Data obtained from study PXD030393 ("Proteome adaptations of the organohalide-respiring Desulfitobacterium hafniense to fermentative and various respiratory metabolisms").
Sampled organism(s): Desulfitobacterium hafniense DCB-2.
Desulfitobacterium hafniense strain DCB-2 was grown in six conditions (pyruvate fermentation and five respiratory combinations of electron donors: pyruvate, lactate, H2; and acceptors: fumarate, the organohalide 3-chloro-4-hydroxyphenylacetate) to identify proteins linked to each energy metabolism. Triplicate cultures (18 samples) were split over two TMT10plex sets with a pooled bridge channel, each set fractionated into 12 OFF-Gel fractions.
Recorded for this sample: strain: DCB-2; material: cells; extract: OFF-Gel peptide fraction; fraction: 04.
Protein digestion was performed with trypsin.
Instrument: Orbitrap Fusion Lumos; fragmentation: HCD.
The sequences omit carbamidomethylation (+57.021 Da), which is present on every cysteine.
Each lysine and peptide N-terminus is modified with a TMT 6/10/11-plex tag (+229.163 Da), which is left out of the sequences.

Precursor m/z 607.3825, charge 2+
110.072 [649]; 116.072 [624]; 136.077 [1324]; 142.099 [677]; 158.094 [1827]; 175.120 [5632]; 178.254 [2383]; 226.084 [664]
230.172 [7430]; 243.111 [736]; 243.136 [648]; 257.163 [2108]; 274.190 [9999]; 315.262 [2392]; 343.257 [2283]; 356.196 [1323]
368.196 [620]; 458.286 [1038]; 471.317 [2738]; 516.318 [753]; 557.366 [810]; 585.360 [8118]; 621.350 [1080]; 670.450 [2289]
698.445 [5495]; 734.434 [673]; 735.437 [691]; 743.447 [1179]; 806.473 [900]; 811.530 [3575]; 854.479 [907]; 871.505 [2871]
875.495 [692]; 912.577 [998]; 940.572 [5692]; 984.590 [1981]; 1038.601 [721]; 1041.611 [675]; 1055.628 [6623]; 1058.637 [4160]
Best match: LQNILEVR
Posterior probability: 99%
Elemental formula: C51[13C]4H97N14[15N]O15
Calculated mass: 1212.7393 Da
Mass error: +9.2 ppm
Explained intensity: 73%
Bond coverage: 7 of 7
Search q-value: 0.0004
Measured neutral mass: 1212.750 Da
Matched peaks: 158.09 y1-NH3+ | 175.12 y1+ | 230.17 tag ion | 243.11 internal QN | 243.14 internal LE | 257.16 y2-NH3+ | 274.19 y2+ | 315.26 a1+ | 343.26 b1+ | 356.20 internal QNI | 471.32 b2+ | 516.32 y4+ | 557.37 a3+ | 585.36 b3+ | 670.45 a4+ | 698.45 b4+ | 743.45 y6+ | 811.53 b5+ | 854.48 y7-NH3+ | 871.51 y7+ | 912.58 a6+ | 940.57 b6+